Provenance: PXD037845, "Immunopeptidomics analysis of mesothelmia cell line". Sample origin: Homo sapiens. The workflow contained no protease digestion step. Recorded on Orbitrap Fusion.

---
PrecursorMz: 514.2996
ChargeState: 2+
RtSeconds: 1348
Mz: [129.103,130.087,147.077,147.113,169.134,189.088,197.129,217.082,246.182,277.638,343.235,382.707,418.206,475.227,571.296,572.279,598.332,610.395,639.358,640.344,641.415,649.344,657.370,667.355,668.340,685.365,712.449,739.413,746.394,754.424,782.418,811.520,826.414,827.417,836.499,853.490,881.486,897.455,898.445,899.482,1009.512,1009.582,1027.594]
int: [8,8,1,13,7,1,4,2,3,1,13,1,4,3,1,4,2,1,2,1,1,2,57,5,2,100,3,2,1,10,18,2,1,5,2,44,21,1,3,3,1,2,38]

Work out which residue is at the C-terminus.
Lysine, i.e. K.

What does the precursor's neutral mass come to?
The value is 1026.585 Da, the product of (m/z − 1.00728) and 2.

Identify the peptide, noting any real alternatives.
1) SSSRGPLPVK (99%)

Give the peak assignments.
y1-H2O (129.103), y1-NH3 (130.087), a2 (147.077), y1 (147.113), internal PV-CO (169.134), internal PV (197.129), y2 (246.182), b6-H2O++ (277.638), y3 (343.235), b8-H2O++ (382.707), b4 (418.206), b5 (475.227), b6 (572.279), y6 (610.395), a7 (657.370), b7-H2O (667.355), b7-NH3 (668.340), b7 (685.365), a8 (754.424), b8 (782.418), y8-NH3 (836.499), a9 (853.490), b9 (881.486), precursor (1027.594)

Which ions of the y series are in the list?
y1, y2, y3 and y6.

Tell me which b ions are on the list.
b4, b5, b6, b7, b8 and b9.

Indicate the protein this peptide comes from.
RNA-binding motif protein, X chromosome (RBMX, P38159), residues 141 to 150 (other genes whose proteins hold it: 1).

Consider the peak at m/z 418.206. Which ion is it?
The peak at m/z 418.206 is the ion b4, which here means the first 4 residues (SSSR), charge 1+.